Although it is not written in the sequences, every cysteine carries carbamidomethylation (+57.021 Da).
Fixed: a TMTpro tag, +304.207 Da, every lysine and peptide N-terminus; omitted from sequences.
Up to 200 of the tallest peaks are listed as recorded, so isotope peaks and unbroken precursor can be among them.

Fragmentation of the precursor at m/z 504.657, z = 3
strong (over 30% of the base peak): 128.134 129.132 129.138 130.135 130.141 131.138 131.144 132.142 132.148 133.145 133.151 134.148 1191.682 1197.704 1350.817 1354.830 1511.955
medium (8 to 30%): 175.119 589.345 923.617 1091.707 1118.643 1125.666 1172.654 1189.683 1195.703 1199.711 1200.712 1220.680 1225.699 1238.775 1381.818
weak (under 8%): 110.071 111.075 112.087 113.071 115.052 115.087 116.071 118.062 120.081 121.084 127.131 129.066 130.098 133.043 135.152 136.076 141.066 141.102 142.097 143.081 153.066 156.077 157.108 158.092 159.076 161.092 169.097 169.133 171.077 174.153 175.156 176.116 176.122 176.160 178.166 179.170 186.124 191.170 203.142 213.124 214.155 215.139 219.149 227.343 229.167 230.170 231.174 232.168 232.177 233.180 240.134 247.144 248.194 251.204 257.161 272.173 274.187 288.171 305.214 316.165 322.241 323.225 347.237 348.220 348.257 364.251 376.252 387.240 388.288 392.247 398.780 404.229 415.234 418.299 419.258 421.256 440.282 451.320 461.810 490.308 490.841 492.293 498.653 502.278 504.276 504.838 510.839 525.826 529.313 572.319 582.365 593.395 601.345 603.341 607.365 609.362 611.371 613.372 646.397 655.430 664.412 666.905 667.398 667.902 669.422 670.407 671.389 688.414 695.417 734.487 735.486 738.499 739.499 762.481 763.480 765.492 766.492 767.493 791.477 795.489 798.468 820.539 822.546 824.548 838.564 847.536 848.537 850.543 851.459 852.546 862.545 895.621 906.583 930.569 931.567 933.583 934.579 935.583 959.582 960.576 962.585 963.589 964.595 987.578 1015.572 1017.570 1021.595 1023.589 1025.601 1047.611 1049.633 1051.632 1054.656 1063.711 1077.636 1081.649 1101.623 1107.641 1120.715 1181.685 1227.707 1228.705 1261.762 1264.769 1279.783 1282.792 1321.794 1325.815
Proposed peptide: SKVPAFVR
Conf.: confident, 99%
Formula: C58[13C]14H120N14[15N]4O16; Cleavages seen: 7 of 7; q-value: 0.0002; Source protein: Phosphatidylinositol transfer protein beta isoform (Pitpnb, P53812); Stretches of unproven order: none
Fragment ions:
112.087 → R-NH3 immonium
120.081 → F immonium
121.084 → F immonium 13C
127.131 → reporter ion
128.134 → reporter ion
129.132 → reporter ion
129.138 → reporter ion
130.135 → reporter ion
130.141 → reporter ion
131.138 → reporter ion
131.144 → reporter ion
132.142 → reporter ion
132.148 → reporter ion
133.145 → reporter ion
133.151 → reporter ion
134.148 → reporter ion
135.152 → reporter ion
157.108 → y1-H2O
158.092 → y1-NH3
175.119 → y1
176.122 → y1 13C
257.161 → y2-NH3
274.187 → y2
305.214 → tag ion
364.251 → a1
392.247 → b1
404.229 → y3-NH3
421.256 → y3
492.293 → y4
498.653 → precursor-H2O³⁺
510.839 → b4²⁺
572.319 → y5-NH3
589.345 → y5
611.371 → b6-NH3²⁺
669.422 → b7²⁺
671.389 → y6-NH3
688.414 → y6
824.548 → b2
895.621 → a3
906.583 → b3-NH3
923.617 → b3
1063.711 → a5
1091.707 → b5
1120.715 → y7
1238.775 → b6
1511.955 → precursor

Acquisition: Sample origin: Rattus norvegicus. The sample: material: hippocampus; time: aged (70 weeks old at start); tmt mix: ethanol gavage and water gavage rats; fraction: 20. Digestion protease: trypsin. Measurements were performed with Q Exactive HF as the instrument.